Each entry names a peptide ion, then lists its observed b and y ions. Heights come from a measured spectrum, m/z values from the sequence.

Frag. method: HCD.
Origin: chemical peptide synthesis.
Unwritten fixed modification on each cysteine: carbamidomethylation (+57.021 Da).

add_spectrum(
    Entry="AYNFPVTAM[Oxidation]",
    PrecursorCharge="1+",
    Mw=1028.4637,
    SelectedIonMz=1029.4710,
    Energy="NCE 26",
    msms={166.053: (30, "y1"), 235.108: (10, "b2"), 237.090: (20, "y2"), 338.138: (100, "y3"), 349.151: (160, "b3"), 496.219: (150, "b4"), 534.259: (1000, "y5"), 593.272: (60, "b5"), 681.328: (150, "y6"), 692.340: (110, "b6"), 793.388: (70, "b7"), 795.371: (40, "y7"), 864.425: (90, "b8")}
)

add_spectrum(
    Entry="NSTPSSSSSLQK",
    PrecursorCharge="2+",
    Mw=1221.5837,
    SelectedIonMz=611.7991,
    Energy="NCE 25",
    msms={147.113: (20, "y1"), 202.082: (250, "b2"), 275.171: (10, "y2"), 303.130: (130, "b3"), 460.738: (340, "y9^2+"), 511.262: (210, "y10^2+"), 562.320: (20, "y5"), 649.352: (30, "y6"), 736.384: (30, "y7"), 823.416: (40, "y8"), 920.468: (1000, "y9"), 1021.516: (90, "y10")}
)

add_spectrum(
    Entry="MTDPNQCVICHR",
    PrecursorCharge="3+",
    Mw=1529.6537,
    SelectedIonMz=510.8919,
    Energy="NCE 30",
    msms={175.119: (60, "y1"), 233.095: (100, "b2"), 312.178: (50, "y2"), 348.122: (40, "b3"), 472.209: (210, "y3"), 486.729: (20, "y7^2+"), 543.750: (90, "y8^2+"), 585.293: (260, "y4"), 592.277: (1000, "y9^2+"), 649.790: (230, "y10^2+"), 684.361: (130, "y5"), 700.314: (190, "y11^2+"), 844.392: (210, "y6"), 972.450: (90, "y7"), 1086.493: (50, "y8")}
)

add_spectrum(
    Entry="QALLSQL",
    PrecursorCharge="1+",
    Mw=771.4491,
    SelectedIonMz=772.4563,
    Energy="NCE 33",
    msms={200.103: (320, "b2"), 260.160: (110, "y2"), 313.187: (1000, "b3"), 347.193: (140, "y3"), 426.271: (170, "b4"), 460.277: (50, "y4"), 513.303: (70, "b5"), 573.361: (30, "y5"), 641.362: (50, "b6")}
)

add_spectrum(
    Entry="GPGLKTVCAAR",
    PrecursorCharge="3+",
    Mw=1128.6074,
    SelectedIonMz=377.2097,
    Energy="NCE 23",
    msms={155.081: (100, "b2"), 175.119: (20, "y1"), 212.103: (20, "b3"), 239.116: (50, "y4^2+"), 246.156: (40, "y2"), 317.193: (140, "y3"), 325.187: (10, "b4"), 403.221: (170, "y7^2+"), 453.282: (10, "b5"), 459.763: (50, "y8^2+"), 477.224: (270, "y4"), 488.274: (1000, "y9^2+"), 536.800: (20, "y10^2+"), 554.330: (50, "b6"), 576.292: (60, "y5"), 653.398: (40, "b7"), 677.340: (140, "y6"), 805.435: (20, "y7")}
)

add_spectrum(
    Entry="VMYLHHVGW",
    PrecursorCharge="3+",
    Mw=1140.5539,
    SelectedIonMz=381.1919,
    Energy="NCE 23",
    msms={205.097: (150, "y1"), 231.116: (50, "b2"), 262.119: (160, "y2"), 318.156: (10, "y5^2+"), 361.187: (20, "y3"), 374.698: (40, "y6^2+"), 391.194: (40, "b6^2+"), 394.180: (10, "b3"), 440.729: (20, "b7^2+"), 456.230: (370, "y7^2+"), 469.239: (60, "b8^2+"), 498.246: (70, "y4"), 507.264: (20, "b4"), 521.750: (1000, "y8^2+"), 635.305: (130, "y5"), 748.389: (150, "y6"), 781.381: (120, "b6"), 911.452: (70, "y7")}
)

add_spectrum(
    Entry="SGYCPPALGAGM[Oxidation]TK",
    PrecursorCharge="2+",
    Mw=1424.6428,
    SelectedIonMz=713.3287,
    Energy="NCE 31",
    msms={145.061: (10, "b2"), 147.113: (30, "y1"), 248.160: (20, "y2"), 308.124: (290, "b3"), 431.229: (100, "y9^2+"), 452.217: (40, "y4"), 468.155: (150, "b4"), 479.755: (530, "y10^2+"), 523.254: (20, "y5"), 559.770: (140, "y11^2+"), 565.208: (20, "b5"), 580.276: (160, "y6"), 693.360: (80, "y7"), 733.297: (20, "b7"), 764.397: (60, "y8"), 846.381: (30, "b8"), 861.450: (250, "y9"), 958.503: (1000, "y10"), 1118.533: (60, "y11")}
)

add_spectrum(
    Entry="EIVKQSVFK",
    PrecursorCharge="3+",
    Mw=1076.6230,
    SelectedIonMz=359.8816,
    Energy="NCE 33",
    msms={147.113: (920, "y1"), 197.128: (1000, "y3^2+"), 294.181: (800, "y2"), 342.202: (30, "b3"), 368.721: (130, "y6^2+"), 393.250: (120, "y3"), 418.255: (40, "y7^2+"), 480.282: (280, "y4"), 608.340: (290, "y5"), 736.435: (160, "y6")}
)

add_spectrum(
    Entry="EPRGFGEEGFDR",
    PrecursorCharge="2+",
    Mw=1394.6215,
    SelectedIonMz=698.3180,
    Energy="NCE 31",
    msms={175.119: (90, "y1"), 494.236: (40, "y4"), 585.270: (20, "y10^2+"), 623.278: (30, "y5"), 633.797: (1000, "y11^2+"), 773.358: (20, "b7"), 809.342: (20, "y7"), 1013.432: (30, "y9"), 1221.517: (20, "b11")}
)

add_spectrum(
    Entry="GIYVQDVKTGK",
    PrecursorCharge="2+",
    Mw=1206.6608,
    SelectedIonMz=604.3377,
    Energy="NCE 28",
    msms={147.113: (31, "y1"), 171.113: (203, "b2"), 204.134: (94, "y2"), 305.182: (250, "y3"), 334.176: (750, "b3"), 388.219: (125, "y7^2+"), 433.245: (94, "b4"), 433.277: (109, "y4"), 437.753: (188, "y8^2+"), 519.285: (938, "y9^2+"), 532.345: (203, "y5"), 575.827: (31, "y10^2+"), 647.372: (453, "y6"), 775.431: (1000, "y7"), 874.499: (766, "y8"), 1004.541: (47, "b9"), 1037.563: (609, "y9"), 1061.563: (31, "b10")}
)